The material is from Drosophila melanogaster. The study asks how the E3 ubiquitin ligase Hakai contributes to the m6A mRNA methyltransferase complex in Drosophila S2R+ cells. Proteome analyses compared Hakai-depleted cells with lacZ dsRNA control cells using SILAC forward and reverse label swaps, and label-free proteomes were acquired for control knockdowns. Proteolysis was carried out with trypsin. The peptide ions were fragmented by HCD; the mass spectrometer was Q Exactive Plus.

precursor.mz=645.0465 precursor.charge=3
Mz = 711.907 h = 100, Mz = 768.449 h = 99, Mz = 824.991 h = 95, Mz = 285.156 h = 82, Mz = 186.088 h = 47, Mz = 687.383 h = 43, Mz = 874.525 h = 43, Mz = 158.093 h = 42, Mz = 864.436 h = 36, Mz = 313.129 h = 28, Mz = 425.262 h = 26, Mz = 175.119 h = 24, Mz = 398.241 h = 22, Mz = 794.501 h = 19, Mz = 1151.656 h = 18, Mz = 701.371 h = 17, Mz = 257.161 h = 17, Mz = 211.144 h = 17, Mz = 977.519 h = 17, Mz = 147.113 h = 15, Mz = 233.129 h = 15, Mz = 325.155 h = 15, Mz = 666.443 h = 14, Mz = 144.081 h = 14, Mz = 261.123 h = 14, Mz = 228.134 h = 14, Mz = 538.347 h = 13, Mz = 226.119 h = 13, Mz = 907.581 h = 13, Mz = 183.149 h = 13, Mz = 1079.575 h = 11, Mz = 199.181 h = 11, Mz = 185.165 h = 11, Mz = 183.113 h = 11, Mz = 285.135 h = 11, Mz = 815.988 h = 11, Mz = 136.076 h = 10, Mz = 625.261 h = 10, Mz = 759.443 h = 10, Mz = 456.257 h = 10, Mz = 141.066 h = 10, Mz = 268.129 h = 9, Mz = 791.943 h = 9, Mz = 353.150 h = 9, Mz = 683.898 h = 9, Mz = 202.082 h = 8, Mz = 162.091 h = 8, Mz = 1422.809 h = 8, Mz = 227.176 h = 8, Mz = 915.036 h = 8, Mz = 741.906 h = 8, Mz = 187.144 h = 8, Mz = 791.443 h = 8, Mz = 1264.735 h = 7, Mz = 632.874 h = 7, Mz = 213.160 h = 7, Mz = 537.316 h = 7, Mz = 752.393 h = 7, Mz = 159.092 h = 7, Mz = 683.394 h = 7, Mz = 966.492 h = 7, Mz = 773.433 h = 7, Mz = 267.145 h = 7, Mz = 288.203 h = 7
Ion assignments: 711.907: y12 2+, 768.449: y13 2+, 824.991: y14 2+, 285.156: b3, 186.088: b2, 874.525: y15 2+, 158.093: a2, 425.262: y3, 175.119: y1, 398.241: b4, 794.501: y6, 1151.656: y9, 257.161: a3, 666.443: y5, 538.347: y4, 907.581: y7, 199.181: internal IL-CO, 185.165: internal VI-CO, 815.988: y14-H2O 2+, 759.443: y13-H2O 2+, 268.129: b3-NH3, 683.898: y11 2+ iso1, 1422.809: y12, 227.176: internal IL, 1264.735: y10, 632.874: y10 2+, 213.160: internal VI, 683.394: y11 2+, 267.145: b3-H2O, 288.203: y2
Best match: NAVILGTIDEIQKLHIR (very high)
Modifications: none
Elemental formula: C86H149N25O25
Calculated mass: 1932.1156 Da
Mass error: +1.0 ppm
Intensity explained: 64%
Protein: DNA damage-binding protein 1 (pic, Q9XYZ5)
Residues: 696-712
Residues the ladder does not order: N1-A2, D9-E10